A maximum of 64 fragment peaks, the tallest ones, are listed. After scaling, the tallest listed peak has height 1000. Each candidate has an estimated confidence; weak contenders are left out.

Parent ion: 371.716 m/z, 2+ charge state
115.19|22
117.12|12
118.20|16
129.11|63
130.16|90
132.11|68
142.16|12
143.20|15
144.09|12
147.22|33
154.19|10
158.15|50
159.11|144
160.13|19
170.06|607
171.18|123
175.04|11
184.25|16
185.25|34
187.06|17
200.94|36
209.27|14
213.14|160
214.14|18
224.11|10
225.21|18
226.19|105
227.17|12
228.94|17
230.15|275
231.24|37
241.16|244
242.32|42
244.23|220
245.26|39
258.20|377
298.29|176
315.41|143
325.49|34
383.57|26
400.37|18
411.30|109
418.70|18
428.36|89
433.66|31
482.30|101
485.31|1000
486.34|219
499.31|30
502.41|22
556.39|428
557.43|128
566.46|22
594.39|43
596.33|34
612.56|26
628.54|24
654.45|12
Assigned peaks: 147.22 y1; 244.23 y2; 485.31 y5; 258.20 b2; 499.31 b5; 596.33 b6; 129.11 y1-18; 130.16 y1-17; 226.19 y2-18; 230.15 a2; 159.11 immonium W; 486.34 y5+i
Top candidate: AWAAVPK, medium; WAAAVPK, very low
The peaks leave doubt about the order of one residue pair.
Precursor neutral mass: 741.417 Da

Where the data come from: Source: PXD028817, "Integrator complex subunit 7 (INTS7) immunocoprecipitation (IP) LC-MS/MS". organism=Mus musculus. Sample conditions: strain: C57BL/6; material: bone marrow mesenchymal stem cells; treatment: anti-INTS7 immunoprecipitation; medium: mouse BM-MSC complete medium; extract: anti-INTS7 immunoprecipitate, in-gel digest. Proteins were subjected to digestion with trypsin. The measurements were made on LTQ Orbitrap Velos. The fragment scans are low resolution (about ±0.5 m/z).